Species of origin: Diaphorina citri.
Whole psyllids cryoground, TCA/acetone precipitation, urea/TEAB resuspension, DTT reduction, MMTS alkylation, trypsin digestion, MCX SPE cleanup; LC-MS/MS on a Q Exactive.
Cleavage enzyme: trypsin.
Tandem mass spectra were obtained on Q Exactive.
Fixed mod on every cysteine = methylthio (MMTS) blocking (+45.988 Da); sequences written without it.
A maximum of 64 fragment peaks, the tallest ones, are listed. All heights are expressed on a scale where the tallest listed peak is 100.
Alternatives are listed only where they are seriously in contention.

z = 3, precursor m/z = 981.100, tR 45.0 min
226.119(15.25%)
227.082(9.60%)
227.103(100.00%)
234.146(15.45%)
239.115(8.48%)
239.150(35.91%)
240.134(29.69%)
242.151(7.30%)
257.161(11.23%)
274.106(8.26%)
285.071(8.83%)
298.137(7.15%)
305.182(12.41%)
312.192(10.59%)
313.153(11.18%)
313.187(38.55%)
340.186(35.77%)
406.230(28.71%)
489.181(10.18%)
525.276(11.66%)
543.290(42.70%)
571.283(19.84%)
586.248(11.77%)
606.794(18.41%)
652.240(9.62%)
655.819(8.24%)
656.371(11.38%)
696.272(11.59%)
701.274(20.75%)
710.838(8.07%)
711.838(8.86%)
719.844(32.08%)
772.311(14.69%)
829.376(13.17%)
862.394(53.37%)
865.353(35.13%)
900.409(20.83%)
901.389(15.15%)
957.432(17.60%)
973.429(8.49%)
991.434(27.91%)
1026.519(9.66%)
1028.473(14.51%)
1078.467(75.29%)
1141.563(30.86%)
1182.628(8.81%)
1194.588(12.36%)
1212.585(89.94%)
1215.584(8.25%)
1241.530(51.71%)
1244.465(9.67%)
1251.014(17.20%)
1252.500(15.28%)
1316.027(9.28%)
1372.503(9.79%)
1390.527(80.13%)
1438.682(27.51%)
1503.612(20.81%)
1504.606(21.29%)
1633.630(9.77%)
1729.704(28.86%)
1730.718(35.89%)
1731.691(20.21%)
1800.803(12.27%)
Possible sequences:
1. AIQKPQSSADDAPEICYSEGCIHTASK (prob. 99%)
PTMs: only the fixed ones
Chemical formula: C121H193N33O44S4
Bond coverage: 16 of 26
From protein: Neprilysin-2-like (LOC103516775, A0A1S3DE08)
Protein's organism: Diaphorina citri
Measured neutral mass: 2940.278 Da
Labelled peaks: 226.119 internal PQ, 227.103 internal PE, 234.146 y2, 239.115 internal HT, 242.151 internal IQ, 257.161 internal QK, 274.106 internal SAD, 298.137 internal APE, 305.182 y3, 313.153 internal PQS, 313.187 b3, 340.186 internal PEI, 406.230 y4, 489.181 internal PEIC, 525.276 y5-H2O, 543.290 y5, 571.283 b11 2+, 586.248 internal PQSSAD, 606.794 b12 2+, 656.371 y6, 710.838 b14-H2O 2+, 719.844 b14 2+, 862.394 y8, 865.353 y15 2+, 973.429 y9-H2O, 991.434 y9, 1026.519 b10, 1078.467 y10, 1194.588 b12-H2O, 1212.585 b12, 1241.530 y11, 1251.014 y23 2+, 1372.503 y12-H2O, 1390.527 y12, 1438.682 b14, 1503.612 y13, 1504.606 y13 isotope, 1729.704 y15, 1730.718 y15 isotope